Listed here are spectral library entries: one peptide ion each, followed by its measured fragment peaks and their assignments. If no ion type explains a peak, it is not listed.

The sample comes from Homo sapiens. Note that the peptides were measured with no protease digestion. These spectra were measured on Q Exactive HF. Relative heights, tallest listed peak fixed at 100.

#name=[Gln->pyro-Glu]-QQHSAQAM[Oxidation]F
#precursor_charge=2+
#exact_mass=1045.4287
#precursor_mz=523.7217
mz;Relative [%];Annotation
120.081;100;imm F
110.071;60;imm H
663.281;54;b6
166.086;42;y1
84.045;38;a1
734.321;36;b7
212.102;34;a2
464.187;25;b4
535.222;25;b5
377.154;23;b3
249.122;22;y2-CH4SO
517.212;19;b5-H2O
101.071;18;imm Q
141.065;15;internal SA-H2O
332.145;12;b6++
446.178;11;b4-H2O
349.163;10;a3
159.076;10;internal SA
320.159;9;y3-CH4SO
131.081;9;internal SA-CO
313.120;9;y2
219.079;8;internal AM[Oxidation]
367.662;8;b7++
606.286;7;y6-CH4SO
635.286;6;a6
Estimated probability: 0.99